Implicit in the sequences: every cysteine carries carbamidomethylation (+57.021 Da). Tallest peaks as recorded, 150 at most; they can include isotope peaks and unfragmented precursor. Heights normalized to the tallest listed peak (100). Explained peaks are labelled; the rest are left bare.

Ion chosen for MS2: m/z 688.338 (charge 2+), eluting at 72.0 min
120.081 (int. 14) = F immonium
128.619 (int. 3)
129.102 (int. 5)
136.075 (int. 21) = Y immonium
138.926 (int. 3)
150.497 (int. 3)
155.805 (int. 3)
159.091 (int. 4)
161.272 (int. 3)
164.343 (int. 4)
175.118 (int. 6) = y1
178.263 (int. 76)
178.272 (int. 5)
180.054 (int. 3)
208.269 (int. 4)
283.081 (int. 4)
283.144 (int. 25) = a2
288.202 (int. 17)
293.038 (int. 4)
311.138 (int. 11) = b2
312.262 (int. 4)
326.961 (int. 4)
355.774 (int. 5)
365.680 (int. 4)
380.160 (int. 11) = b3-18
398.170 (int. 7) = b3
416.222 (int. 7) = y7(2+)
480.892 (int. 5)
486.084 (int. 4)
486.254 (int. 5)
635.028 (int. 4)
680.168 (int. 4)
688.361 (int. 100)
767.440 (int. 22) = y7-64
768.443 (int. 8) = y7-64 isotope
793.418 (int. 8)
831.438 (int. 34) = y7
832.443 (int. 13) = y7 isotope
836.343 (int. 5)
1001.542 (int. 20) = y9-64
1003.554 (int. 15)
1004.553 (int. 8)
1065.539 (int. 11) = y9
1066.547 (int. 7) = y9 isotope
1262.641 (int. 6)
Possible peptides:
* YFSFPGELLM(+15.99)R: 90%
Mods: oxidation on M10; Elemental formula: C65H94N14O17S; Monoisotopic mass: 1374.6642 Da; Share of listed intensity explained: 40%; Backbone bonds with an ion: 4 of 10; Measured neutral mass: 1374.661 Da; Order taken from the database: Y1-F2, P5-M10

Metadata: Peptides were produced with trypsin as the protease. MS2 spectra: HCD, acquired on Orbitrap Fusion Lumos.